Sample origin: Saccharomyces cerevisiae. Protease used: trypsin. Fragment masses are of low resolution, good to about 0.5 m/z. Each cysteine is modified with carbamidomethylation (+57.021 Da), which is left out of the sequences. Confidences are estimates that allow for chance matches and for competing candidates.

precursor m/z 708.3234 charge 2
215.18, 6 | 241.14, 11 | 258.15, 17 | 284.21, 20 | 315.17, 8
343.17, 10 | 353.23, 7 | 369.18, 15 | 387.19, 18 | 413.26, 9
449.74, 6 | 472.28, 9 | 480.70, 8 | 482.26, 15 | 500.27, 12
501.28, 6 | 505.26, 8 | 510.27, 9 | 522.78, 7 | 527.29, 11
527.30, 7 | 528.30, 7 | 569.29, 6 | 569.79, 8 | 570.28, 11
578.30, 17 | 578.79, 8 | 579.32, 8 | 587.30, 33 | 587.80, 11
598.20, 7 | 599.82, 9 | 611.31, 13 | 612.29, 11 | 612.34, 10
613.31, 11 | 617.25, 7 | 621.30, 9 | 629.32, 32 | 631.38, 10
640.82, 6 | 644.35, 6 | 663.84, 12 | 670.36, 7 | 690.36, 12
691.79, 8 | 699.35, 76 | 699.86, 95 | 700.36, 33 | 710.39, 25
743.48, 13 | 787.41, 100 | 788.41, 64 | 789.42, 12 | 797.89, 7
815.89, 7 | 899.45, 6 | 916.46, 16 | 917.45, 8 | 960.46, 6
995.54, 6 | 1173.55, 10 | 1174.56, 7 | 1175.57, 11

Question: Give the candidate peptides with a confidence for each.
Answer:
1) EIEQEPYNEHK, probability 0.99

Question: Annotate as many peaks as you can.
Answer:
787.41  y6
699.35  precursor-H2O(2+)
788.41  y6+i
587.30  y9(2+)
629.32  b5
284.21  y2
916.46  y7
482.26  b4-H2O
611.31  b5-H2O
690.36  y5
500.27  b4
527.29  y4
1173.55  y9
472.28  a4
413.26  y3
510.27  y4-NH3
917.45  y7+i
522.78  y8(2+)
1174.56  y9+i
215.18  a2
449.74  y7-H2O(2+)
899.45  y7-NH3

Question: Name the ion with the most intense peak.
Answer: That's y6 at m/z 787.41, in other words the last 6 residues (PYNEHK), charge 1+.

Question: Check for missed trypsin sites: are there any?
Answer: No missed cleavages.